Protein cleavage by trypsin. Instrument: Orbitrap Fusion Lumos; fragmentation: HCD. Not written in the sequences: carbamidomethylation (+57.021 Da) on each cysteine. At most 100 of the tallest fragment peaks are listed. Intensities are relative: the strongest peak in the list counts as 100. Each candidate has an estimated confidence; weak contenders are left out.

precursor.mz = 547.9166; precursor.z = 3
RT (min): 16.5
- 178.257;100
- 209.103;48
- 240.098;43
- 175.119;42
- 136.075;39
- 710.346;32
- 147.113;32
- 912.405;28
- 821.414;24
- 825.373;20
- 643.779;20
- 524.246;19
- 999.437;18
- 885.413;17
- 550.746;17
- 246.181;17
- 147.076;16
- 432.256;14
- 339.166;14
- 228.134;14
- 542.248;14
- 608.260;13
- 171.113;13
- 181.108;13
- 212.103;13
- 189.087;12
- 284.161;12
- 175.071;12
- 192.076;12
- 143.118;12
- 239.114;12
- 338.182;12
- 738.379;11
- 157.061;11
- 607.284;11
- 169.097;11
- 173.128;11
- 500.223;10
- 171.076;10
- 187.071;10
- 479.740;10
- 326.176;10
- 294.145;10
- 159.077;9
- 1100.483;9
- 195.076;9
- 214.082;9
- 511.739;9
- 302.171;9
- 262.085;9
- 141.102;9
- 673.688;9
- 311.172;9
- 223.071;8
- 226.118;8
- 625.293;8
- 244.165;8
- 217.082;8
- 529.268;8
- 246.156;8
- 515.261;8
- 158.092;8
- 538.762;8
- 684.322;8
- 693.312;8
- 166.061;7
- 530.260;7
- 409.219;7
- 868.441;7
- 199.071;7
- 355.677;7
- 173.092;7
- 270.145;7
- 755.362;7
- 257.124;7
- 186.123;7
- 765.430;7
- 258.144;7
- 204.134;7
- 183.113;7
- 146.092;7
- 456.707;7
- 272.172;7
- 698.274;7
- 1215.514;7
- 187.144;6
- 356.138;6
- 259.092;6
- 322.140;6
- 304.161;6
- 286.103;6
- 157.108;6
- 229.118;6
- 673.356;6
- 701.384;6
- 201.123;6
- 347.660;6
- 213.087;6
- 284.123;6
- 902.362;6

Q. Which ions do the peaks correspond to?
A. 136.075 [Y immonium], 147.113 [y1], 239.114 [b2-H2O], 240.098 [b2-NH3], 257.124 [b2], 258.144 [y2-H2O], 338.182 [b3-H2O], 339.166 [b3-NH3], 355.677 [y5 2+], 409.219 [b4-H2O], 432.256 [y3], 456.707 [y7 2+], 500.223 [y8 2+], 524.246 [b5-H2O], 529.268 [y4-H2O], 530.260 [y4-NH3], 550.746 [y9 2+], 608.260 [y10 2+], 625.293 [b6-H2O], 643.779 [y11 2+], 693.312 [y12 2+], 710.346 [y5], 825.373 [y6], 912.405 [y7], 999.437 [y8], 1100.483 [y9], 1215.514 [y10]

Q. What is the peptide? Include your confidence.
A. QQVADTSSDYDREK
P(correct): 99%

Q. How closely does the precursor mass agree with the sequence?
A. From the calculated m/z, 547.9165, an error of +0.1 ppm follows.

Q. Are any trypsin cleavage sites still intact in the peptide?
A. Yes, 1: after R12.

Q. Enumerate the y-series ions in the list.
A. y1, y3, y5, y6, y7, y8, y9, y10, y11 and y12.